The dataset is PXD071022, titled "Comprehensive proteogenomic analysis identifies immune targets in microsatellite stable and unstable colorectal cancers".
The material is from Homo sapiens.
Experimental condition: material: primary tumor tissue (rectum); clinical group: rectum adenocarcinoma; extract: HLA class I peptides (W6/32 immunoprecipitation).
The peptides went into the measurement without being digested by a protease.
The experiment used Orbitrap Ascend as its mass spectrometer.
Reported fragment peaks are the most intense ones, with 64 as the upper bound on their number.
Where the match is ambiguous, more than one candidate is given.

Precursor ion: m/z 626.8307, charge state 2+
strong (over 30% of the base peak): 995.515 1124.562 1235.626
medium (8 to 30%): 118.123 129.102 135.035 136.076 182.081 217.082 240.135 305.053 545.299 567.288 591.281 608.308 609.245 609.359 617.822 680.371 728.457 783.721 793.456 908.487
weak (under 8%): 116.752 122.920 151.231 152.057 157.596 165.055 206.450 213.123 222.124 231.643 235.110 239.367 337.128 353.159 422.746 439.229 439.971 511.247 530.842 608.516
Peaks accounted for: y8 (995.515), y9 (1124.562), y6 (793.456), y5 (680.371), y1 (182.081), Y immonium (136.076), b2-H2O (240.135), y4 (567.288), y7 (908.487), internal-ES (217.082), prec-H2O++ (617.822), y3 (439.229)
Peptide candidates:
1. KESDILQRTY [99%]
PTMs: none; Elemental formula: C54H89N15O19; Theoretical neutral mass: 1251.6459 Da; Precursor error: +0.7 ppm; Share of listed intensity explained: 50%; Cleavages seen: 8 of 9; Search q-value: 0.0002; Protein match: Peripheral plasma membrane protein CASK (CASK, O14936); Location: 877-886; Protein's organism: Homo sapiens; Observed mass: 1251.647 Da